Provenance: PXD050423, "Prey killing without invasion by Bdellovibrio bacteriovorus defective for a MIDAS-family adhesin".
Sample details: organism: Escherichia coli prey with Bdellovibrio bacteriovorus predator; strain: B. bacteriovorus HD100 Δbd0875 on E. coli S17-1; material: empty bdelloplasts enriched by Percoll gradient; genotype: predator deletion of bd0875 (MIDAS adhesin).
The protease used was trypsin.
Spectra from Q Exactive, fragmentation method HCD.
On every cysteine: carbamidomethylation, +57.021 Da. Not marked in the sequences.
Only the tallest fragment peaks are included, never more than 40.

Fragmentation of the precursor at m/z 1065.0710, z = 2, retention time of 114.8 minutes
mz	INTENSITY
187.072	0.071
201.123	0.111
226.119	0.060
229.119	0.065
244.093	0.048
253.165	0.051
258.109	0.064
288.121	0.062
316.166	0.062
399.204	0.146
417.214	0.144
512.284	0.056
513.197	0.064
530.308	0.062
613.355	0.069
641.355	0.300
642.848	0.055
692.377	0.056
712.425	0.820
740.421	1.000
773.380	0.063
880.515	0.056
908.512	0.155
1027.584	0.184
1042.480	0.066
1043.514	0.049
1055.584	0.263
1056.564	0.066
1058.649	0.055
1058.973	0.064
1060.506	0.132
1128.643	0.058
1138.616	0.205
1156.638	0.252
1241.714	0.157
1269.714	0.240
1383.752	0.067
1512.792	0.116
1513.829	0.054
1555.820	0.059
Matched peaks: 740.42 [b6], 712.43 [a6], 641.36 [b5], 1055.58 [b9], 1156.64 [b10], 1269.71 [b11], 1138.62 [b10-H2O], 1027.58 [a9], 1241.71 [a11], 908.51 [b8], 417.21 [int. PAFT], 1512.79 [b14], 201.12 [int. DI-CO], 187.07 [int. GE], 613.36 [a5], 1383.75 [b13], 1056.56 [p-NH3²⁺], 229.12 [int. DI], 258.11 [int. GEA], 316.17 [int. PAF], 288.12 [int. ATD], 692.38 [b13²⁺], 880.52 [a8], 253.17 [b2-NH3], 244.09 [int. GGE]
Hits:
* LRGWQVPAFTLGGEATDIVV, probability 90%
Mods: none
Theoretical neutral mass: 2128.1317 Da
Intensity explained: 82%
Bonds covered: 8 of 19
Termini: one end was not made by the enzyme